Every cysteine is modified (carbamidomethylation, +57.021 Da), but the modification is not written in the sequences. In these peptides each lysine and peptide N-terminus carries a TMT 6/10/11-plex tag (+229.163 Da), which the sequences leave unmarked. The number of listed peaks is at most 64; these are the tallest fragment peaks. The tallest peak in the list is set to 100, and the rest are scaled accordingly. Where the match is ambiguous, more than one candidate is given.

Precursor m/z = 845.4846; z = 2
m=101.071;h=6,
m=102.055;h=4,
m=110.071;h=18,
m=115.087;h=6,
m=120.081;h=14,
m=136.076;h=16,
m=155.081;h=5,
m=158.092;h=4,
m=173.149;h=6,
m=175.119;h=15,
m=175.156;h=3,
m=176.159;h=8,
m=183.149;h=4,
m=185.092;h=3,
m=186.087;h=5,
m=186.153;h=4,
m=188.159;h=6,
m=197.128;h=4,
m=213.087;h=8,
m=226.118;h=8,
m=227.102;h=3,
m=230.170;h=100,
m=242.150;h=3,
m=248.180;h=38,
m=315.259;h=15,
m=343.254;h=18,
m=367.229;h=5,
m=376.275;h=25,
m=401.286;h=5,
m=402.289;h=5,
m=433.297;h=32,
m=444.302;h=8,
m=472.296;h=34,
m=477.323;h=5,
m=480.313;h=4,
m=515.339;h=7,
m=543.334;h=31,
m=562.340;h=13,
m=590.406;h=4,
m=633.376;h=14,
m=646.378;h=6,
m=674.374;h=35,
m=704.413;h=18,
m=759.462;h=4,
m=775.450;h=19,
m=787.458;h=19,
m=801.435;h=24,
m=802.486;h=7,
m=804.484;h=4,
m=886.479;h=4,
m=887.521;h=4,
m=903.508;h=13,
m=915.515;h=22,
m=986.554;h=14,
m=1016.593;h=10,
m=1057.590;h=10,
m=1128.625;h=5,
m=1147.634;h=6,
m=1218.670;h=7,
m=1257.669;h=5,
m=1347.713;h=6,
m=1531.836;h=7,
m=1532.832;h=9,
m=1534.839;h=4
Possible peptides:
- LEAMLQAAAEGK, 99%
PTMs: only the fixed ones
Calculated monoisotopic mass: 1688.9537 Da
Precursor error: +0.6 ppm
Explained intensity: 67%
Bond coverage: 11 of 11
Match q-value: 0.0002
Protein's organism: Mus musculus
Stretches of unproven order: none
Fragment ions:
376.275 → y1 +K
433.297 → y2 +G
562.340 → y3 +E
633.376 → y4 +A
704.413 → y5 +A
775.450 → y6 +A
903.508 → y7 +Q
1016.593 → y8 +L
1147.634 → y9 +M
1218.670 → y10 +A
1347.713 → y11 +E
343.254 → b1 +L
472.296 → b2 +E
543.334 → b3 +A
674.374 → b4 +M
787.458 → b5 +L
915.515 → b6 +Q
986.554 → b7 +A
1057.590 → b8 +A
1128.625 → b9 +A
1257.669 → b10 +E
886.479 → y7-NH3
315.259 → a1
444.302 → a2
515.339 → a3
646.378 → a4
759.462 → a5
887.521 → a6
242.150 → int(LQ)
101.071 → Q immonium
102.055 → E immonium
230.170 → cleaved tag

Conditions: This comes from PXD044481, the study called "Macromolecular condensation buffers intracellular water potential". Sample origin: Mus musculus. Recorded for this sample: material: primary lung fibroblasts; tmt channels: control, hypoosmotic, hyperosmotic, low temperature, high temperature (duplicates) mixed in one run. enzyme=trypsin. Instrument: Q Exactive, HCD.